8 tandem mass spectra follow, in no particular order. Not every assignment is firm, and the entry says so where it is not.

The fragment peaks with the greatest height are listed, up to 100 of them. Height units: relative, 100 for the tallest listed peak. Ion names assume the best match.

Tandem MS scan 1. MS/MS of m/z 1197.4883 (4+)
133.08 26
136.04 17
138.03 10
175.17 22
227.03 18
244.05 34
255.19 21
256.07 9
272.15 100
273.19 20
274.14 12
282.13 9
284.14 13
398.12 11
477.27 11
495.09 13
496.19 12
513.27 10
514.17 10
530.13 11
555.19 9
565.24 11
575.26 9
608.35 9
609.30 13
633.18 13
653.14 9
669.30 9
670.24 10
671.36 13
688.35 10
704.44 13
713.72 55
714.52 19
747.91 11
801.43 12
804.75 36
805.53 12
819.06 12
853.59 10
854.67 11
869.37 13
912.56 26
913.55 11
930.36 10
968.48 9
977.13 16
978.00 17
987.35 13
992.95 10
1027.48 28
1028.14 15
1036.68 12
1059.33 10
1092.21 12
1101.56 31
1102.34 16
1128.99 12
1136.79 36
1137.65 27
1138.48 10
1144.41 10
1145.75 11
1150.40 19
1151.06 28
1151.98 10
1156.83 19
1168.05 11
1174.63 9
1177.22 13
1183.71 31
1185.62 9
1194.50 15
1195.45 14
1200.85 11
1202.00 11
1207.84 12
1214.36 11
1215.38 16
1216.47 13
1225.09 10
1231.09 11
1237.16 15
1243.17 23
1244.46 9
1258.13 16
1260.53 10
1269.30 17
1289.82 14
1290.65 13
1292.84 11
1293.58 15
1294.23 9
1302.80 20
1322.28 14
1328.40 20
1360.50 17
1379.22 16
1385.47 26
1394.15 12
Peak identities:
- y1 +R, 175.17
- y2 +P, 272.15
- y5 +SSE, 575.26
- y6 +L, 688.35
- y7 +L, 801.43
- y8 +E, 930.36
- y9 +E, 1059.33
- y12++ +PIR, 713.72
- y14++ +LS(+79.97), 853.59
- y20++, 1185.62
- y21++ +D, 1243.17
- b2 +DQ, 244.05
- b5 +GND, 530.13
- b12, 1360.50
- b17++, 987.35
- y14-H3PO4++, 804.75
- y20-H3PO4++, 1136.79
- b2-NH3, 227.03
- b4-NH3, 398.12
- b7-H3PO4 or y6-H2O, 670.24
Candidates, best first:
1. DQGNDS(+79.97)AS(+79.97)TAPRSTEES(+79.97)LSEDAFTESELS(+79.97)PIREELLSSEPR | weak
2. DQGNDS(+79.97)AS(+79.97)TAPRST(+79.97)EESLSEDAFTESELS(+79.97)PIREELLSSEPR | very weak
3. DQGNDSAS(+79.97)T(+79.97)APRSTEES(+79.97)LSEDAFTESELS(+79.97)PIREELLSSEPR | very weak
4. DQGNDSAS(+79.97)T(+79.97)APRST(+79.97)EESLSEDAFTESELS(+79.97)PIREELLSSEPR | very weak
The fragments leave the site open.

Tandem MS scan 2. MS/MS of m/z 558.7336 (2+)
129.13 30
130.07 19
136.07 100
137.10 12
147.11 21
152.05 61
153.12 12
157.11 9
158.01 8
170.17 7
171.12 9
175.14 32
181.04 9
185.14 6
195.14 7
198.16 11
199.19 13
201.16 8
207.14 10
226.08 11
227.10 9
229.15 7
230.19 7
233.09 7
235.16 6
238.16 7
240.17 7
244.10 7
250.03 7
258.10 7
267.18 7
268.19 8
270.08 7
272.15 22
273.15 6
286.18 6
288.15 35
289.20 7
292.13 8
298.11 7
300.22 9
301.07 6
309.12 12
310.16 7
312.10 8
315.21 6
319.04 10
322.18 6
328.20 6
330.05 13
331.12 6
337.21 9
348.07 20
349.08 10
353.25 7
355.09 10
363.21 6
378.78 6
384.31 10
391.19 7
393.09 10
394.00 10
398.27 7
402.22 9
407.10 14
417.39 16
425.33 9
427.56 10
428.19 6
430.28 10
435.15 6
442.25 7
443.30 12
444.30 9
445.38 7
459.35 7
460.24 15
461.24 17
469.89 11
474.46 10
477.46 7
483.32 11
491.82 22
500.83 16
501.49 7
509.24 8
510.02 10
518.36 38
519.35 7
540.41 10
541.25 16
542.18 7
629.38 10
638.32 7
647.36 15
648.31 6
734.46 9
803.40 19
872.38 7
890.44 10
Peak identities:
- y1 +R, 175.14
- y2 +L, 288.15
- y3 +E, 417.39
- y4 +T, 518.36
- y5 +E, 647.36
- y1-H2O, 157.11
- y5-H2O, 629.38
- y7-H3PO4, 803.40
- y8-H3PO4, 890.44
- b2-H2O, 198.16
- b2-NH3, 199.19
- b3-NH3, 286.18
- precursor-H3PO4++, 510.02
- y4 iso1, 519.35
- y5 iso1, 648.31
Candidates, best first:
1. QSSS(+79.97)ETELR | weak
2. QSS(+79.97)SETELR | weak
The fragments leave the site open.

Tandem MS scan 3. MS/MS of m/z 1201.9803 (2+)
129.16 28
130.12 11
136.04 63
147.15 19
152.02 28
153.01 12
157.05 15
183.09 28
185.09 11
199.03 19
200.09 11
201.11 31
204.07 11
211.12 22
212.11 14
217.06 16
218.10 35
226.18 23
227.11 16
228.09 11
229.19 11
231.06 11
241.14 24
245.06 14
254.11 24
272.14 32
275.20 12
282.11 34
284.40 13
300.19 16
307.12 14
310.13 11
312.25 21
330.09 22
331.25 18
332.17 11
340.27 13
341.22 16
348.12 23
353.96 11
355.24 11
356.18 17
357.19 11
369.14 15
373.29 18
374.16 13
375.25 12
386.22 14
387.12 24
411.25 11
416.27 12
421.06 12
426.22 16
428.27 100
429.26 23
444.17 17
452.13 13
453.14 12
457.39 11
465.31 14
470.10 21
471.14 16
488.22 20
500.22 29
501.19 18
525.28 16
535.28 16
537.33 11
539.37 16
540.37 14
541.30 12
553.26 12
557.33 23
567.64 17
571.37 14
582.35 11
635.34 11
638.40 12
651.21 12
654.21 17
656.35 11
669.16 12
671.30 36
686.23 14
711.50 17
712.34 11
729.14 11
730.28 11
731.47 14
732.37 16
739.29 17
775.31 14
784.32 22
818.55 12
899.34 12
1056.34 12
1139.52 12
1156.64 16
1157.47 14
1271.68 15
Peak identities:
- y1 +K, 147.15
- y2 +A, 218.10
- y3 +L, 331.25
- y4 +P, 428.27
- y5 +E, 557.33
- y6 +N, 671.30
- y8 +DL, 899.34
- y10 +EQ, 1156.64
- y11 +D, 1271.68
- y2-NH3, 201.11
- y4-NH3, 411.25
- y10-NH3, 1139.52
- b2-H3PO4, 157.05
- b3-H3PO4, 272.14
- b4-H3PO4, 387.12
- b5-H3PO4, 488.22
- b6-H2O, 669.16
- b8-H3PO4, 775.31
- y7 or b7-H2O, 784.32
- y4 iso1, 429.26
- y10 iso1, 1157.47
Candidates, best first:
1. SS(+79.97)DDTTDAQMDEQDLNEPLAK | moderate
2. S(+79.97)SDDTTDAQMDEQDLNEPLAK | very weak
3. SSDDT(+79.97)TDAQMDEQDLNEPLAK | very weak
The fragments leave the site open.

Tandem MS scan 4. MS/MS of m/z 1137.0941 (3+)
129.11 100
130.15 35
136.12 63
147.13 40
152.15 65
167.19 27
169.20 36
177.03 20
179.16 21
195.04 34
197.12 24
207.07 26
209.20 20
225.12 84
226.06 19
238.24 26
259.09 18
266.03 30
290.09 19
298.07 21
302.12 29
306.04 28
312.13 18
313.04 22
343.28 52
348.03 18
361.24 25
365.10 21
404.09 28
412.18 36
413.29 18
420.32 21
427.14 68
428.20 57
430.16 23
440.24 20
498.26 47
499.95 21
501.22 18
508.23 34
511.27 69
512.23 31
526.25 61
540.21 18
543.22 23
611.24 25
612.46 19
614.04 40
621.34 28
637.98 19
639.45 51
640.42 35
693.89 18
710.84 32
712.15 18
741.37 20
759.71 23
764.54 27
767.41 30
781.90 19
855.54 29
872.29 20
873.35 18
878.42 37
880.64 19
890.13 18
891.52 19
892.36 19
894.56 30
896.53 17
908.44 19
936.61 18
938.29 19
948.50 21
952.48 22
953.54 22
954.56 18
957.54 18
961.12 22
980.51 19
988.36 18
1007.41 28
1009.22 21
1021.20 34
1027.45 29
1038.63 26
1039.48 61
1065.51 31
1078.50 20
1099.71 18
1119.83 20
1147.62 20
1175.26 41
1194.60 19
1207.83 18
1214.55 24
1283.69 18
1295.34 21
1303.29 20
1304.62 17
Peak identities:
- y1 +K, 147.13
- y3 +PV, 343.28
- y7++, 420.32
- y8 +N, 953.54
- b2 +HS, 225.12
- b3 +S, 312.13
- b4 +D, 427.14
- b5 +V, 526.25
- b6 +L, 639.45
- b7 +K, 767.41
- b8 +E, 896.53
- y1-H2O, 129.11
- y4-H3PO4, 412.18
- y5-H3PO4, 511.27
- y7-H3PO4, 741.37
- y8-H3PO4, 855.54
- y11-H3PO4, 1214.55
- b2-H2O, 207.07
- b5-H2O, 508.23
- b6-H2O, 621.34
- b8-H2O, 878.42
- a2, 197.12
- y5-H3PO4 iso1, 512.23
Candidates, best first:
1. HSSDVLKEES(+79.97)EDDQNHS(+79.97)DEDNTEVS(+79.97)PVK | strong
2. HSSDVLKEES(+79.97)EDDQNHS(+79.97)DEDNT(+79.97)EVSPVK | very weak
The fragments leave the site open.

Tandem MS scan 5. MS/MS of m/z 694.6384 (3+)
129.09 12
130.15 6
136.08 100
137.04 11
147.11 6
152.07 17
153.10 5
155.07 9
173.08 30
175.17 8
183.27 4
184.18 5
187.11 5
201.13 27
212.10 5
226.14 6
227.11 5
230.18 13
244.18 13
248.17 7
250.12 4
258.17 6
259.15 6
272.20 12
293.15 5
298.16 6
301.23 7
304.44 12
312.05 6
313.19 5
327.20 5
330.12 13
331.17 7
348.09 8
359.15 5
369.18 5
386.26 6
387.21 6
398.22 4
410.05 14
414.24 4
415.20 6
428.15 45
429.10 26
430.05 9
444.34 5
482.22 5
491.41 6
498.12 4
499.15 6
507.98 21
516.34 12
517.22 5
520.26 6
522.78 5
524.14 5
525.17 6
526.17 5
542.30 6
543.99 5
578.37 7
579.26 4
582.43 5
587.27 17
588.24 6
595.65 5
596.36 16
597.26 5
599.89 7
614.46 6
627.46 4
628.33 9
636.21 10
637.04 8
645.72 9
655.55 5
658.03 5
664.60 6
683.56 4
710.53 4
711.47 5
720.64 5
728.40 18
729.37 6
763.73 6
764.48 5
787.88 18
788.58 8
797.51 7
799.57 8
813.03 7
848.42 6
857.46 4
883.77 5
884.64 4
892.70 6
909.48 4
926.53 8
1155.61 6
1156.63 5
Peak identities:
- y1 +K, 147.11
- y2 +P, 244.18
- y3 +G, 301.23
- y5 +TN, 516.34
- y7 +PD, 728.40
- y11++, 627.46
- y15++, 813.03
- y16++ +A, 848.42
- y18+++ +AD, 628.33
- b2 +AE, 201.13
- b3 +A, 272.20
- y1-H2O, 129.09
- y4-NH3, 398.22
- y8-H3PO4, 797.51
- y9-H3PO4, 926.53
- y11-H3PO4, 1155.61
- y11-H3PO4++, 578.37
- y16-H3PO4++, 799.57
- b4-H2O, 369.18
- a2, 173.08
- y7 iso1, 729.37
- y11-H3PO4 iso1, 1156.63
Candidates, best first:
1. AEADASGNLTKES(+79.97)PDTNGPK | strong
2. AEADASGNLT(+79.97)KESPDTNGPK | very weak
The fragments leave the site open.

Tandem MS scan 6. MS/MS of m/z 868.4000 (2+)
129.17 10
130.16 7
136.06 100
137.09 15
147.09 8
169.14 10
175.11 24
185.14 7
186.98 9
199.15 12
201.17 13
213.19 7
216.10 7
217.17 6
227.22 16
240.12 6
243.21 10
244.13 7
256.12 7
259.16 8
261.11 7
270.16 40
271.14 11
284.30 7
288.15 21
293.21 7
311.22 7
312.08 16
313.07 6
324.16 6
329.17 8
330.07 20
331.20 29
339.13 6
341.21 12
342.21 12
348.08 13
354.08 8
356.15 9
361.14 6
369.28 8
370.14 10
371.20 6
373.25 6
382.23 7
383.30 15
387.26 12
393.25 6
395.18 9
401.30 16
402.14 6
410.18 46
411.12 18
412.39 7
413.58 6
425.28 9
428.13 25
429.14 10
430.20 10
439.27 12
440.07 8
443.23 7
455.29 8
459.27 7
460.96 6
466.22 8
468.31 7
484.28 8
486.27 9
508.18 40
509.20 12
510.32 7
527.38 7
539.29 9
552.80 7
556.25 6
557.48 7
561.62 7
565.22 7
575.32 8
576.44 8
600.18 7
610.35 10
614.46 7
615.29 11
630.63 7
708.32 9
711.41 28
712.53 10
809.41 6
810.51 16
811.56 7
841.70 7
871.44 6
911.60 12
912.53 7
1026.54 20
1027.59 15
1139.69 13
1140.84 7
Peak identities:
- b3 +SSL, 288.15
- b4 +L, 401.30
- y2-H2O, 324.16
- y3-H3PO4, 331.20
- y4-H3PO4, 428.13
- y4-H2O, 508.18
- y6-H3PO4, 708.32
- y7-H3PO4, 809.41
- b3-H2O, 270.16
- b4-H2O, 383.30
- a2, 147.09
- a4, 373.25
- a5, 486.27
- b2 or y1, 175.11
- y4-H2O iso1, 509.20
Candidates, best first:
1. SSLLLDTVTS(+79.97)IPSS(+79.97)R | weak
2. SSLLLDTVT(+79.97)SIPSS(+79.97)R | very weak
3. SSLLLDTVTS(+79.97)IPS(+79.97)SR | very weak
4. SSLLLDT(+79.97)VTSIPSS(+79.97)R | very weak
The fragments leave the site open.

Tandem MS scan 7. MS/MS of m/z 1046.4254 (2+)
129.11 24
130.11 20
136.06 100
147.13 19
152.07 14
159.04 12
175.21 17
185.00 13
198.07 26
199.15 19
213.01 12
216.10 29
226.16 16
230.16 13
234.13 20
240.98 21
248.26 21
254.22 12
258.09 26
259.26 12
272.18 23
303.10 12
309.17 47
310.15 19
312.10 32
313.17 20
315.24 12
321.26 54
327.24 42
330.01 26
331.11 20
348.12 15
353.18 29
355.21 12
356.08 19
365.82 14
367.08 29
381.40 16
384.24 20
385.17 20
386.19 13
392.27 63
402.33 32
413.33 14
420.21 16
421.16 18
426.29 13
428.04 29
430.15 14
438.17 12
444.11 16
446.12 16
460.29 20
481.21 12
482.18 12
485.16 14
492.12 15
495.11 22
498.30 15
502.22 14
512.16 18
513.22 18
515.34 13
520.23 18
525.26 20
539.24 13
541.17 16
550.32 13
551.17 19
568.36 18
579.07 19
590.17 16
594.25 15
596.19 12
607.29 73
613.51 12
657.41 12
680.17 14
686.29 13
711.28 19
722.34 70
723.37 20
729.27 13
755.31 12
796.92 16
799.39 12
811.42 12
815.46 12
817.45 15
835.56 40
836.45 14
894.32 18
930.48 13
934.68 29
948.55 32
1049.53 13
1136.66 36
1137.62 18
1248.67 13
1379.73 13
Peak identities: no ion series assigned
Candidates, best first: unassigned

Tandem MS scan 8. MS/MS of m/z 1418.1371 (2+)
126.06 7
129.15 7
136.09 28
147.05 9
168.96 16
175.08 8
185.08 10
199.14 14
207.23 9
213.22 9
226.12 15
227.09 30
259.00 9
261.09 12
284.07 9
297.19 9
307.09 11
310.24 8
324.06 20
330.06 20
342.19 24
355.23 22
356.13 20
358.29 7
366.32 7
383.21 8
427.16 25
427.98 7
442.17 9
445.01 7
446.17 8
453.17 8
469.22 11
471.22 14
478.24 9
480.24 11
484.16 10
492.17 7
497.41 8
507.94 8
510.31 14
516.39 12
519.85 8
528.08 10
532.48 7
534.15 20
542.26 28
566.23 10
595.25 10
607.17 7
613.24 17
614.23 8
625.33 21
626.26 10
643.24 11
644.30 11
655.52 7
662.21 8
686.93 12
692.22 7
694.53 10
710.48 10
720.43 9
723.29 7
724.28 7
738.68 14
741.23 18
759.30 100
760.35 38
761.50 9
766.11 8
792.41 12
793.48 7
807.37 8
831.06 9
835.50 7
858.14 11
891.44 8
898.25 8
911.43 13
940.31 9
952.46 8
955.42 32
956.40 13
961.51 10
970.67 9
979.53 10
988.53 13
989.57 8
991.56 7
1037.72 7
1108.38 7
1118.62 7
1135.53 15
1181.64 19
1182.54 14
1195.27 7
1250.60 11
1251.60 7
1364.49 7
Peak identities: no ion series assigned
Candidates, best first: not identified

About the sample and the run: Sample source (organism): Mus musculus. Recorded on Orbitrap Fusion Lumos. MS2 resolution: low (0.5 m/z tolerance).